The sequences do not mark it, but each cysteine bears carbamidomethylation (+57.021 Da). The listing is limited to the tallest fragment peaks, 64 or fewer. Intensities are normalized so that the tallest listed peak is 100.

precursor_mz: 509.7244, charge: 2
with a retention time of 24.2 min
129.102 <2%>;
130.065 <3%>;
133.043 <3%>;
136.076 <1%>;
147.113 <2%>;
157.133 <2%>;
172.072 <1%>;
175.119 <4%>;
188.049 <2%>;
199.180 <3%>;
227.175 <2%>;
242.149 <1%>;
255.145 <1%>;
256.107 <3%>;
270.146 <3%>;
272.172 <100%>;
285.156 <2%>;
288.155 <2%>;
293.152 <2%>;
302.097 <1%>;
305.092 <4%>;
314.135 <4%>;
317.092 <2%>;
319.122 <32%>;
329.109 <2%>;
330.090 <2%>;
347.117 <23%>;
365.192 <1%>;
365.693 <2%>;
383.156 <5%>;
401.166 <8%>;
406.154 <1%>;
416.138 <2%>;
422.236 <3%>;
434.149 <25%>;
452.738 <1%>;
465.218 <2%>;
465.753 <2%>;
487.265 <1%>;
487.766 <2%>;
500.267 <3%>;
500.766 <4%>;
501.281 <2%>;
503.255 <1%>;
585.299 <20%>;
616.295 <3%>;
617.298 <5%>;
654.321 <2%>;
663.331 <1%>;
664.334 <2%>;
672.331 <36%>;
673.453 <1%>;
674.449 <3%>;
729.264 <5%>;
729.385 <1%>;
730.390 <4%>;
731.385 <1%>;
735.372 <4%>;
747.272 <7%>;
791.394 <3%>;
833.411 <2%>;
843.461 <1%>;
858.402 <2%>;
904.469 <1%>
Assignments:
a1 133.04
y1 175.12
y2-NH3 255.15
y2 272.17
y5++ 293.15
int(PTD) 314.14
a2 319.12
b2-H2O 329.11
b2 347.12
int(SPTD) 401.17
a3 406.15
b3-H2O 416.14
b3 434.15
y5 585.30
y6-H2O 654.32
y6 672.33
b6-H2O 729.26
b6 747.27
y7 858.40
ID: CWSPTDPR
Probability correct: 98%
Formula: C43H63N13O14S
Error: +0.4 ppm
Measured neutral mass: 1017.434 Da
Stretches of unproven order: P4-D6

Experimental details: Sample details: run type: standard. Peptides were fragmented with HCD. Origin: chemical peptide synthesis.